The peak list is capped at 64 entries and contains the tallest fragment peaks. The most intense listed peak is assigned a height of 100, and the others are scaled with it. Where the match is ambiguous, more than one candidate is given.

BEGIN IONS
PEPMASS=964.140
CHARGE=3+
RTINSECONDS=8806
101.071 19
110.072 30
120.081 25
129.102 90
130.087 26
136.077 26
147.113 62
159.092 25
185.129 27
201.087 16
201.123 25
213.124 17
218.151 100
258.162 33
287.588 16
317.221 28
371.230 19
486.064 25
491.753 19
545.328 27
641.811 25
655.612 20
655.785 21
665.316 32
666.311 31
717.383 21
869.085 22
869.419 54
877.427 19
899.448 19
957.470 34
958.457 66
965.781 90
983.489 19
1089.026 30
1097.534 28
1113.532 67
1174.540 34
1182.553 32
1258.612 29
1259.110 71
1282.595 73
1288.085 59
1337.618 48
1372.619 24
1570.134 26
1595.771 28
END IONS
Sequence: WVGGQHPC[Carbamidomethyl]FIIAEIGQNHQ[Deamidated]GDLDVAK - 50% / WVGGQHPC[Carbamidomethyl]FIIAEIGQN[Deamidated]HQGDLDVAK - 35%
Localization is not certain.
Organism: Homo sapiens
Neutral mass: 2889.398 Da
Fragment matches (best match): 147.113 (y1+), 218.151 (y2+), 317.221 (y3+), 545.328 (y5+), 717.383 (y7+), 983.489 (y9+), 1097.534 (y10+), 1282.595 (y12+), 641.811 (y12++), 1595.771 (y15+), 1113.532 (y20++), 869.085 (y24+++), 665.316 (b6+), 1182.553 (b10+), 129.102 (y1-H2O+), 130.087 (y1-NH3+), 201.123 (y2-NH3+), 258.162 (a2+), 958.457 (prec-NH3+++), 185.129 (internal IA), 201.087 (internal AE), 101.071 (immonium Q), 110.072 (immonium H), 120.081 (immonium F), 159.092 (immonium W), 869.419 (y24+++ isotope)

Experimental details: The sample was prepared from Homo sapiens. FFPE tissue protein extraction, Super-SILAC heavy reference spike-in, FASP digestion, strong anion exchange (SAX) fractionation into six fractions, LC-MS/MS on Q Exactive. Experimental condition: material: prostate tissue (FFPE radical prostatectomy); extract: whole cell protein extract, SAX fractionated; method: Super-SILAC spike-in reference, Q Exactive. The digest was prepared with trypsin. The spectra were recorded with HCD fragmentation.